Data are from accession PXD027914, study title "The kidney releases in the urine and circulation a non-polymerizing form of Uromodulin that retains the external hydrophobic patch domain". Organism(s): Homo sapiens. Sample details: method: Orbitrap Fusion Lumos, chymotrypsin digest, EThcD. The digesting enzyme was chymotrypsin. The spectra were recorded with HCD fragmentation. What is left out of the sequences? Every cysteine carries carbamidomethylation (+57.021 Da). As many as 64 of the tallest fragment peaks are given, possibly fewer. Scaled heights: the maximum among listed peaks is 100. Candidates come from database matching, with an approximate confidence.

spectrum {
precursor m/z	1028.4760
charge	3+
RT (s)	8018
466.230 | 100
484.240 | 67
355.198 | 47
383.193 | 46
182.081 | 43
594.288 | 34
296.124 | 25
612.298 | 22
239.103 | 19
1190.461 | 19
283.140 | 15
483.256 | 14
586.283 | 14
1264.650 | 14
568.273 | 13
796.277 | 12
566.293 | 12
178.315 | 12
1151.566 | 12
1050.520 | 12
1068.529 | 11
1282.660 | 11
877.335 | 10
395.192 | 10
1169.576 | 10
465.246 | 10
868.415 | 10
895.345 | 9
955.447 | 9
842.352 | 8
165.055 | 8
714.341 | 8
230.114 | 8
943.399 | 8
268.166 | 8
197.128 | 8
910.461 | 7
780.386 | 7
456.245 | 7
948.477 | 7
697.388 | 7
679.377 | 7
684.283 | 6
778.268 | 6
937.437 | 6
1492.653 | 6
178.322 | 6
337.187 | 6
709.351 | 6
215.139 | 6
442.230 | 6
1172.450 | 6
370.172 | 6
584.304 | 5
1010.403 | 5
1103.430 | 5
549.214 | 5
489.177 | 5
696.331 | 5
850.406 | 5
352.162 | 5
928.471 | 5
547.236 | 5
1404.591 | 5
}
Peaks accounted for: 182.081 (y1); 197.128 (internal LT-H2O); 215.139 (internal LT); 230.114 (internal TQ); 239.103 (y2); 296.124 (y3); 355.198 (a4); 383.193 (b4); 395.192 (y4); 456.245 (a5); 466.230 (b5-H2O); 484.240 (b5); 584.304 (a6); 594.288 (b6-H2O); 612.298 (b6); 684.283 (y7); 709.351 (b7); 842.352 (y9); 943.399 (y10); 1103.430 (y11); 1172.450 (y12-H2O); 1190.461 (y12); 1404.591 (y14)
Plausible peptides: {"(pyro)-QSALTQPPSASGSLGQSVTISCTGTSSDVGGY": 0.90}
Modifications: cyclisation to pyroglutamate on the N-terminus | Cleavages seen: 14 of 31 | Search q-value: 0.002 | Protein: Immunoglobulin lambda-1 light chain (P0DOX8) | Location: 1-32 | Protein's organism: Homo sapiens | Order not fixed by the main ion series: Q1-L4, P8-V18, T19-I20, G24-T25, S26-D28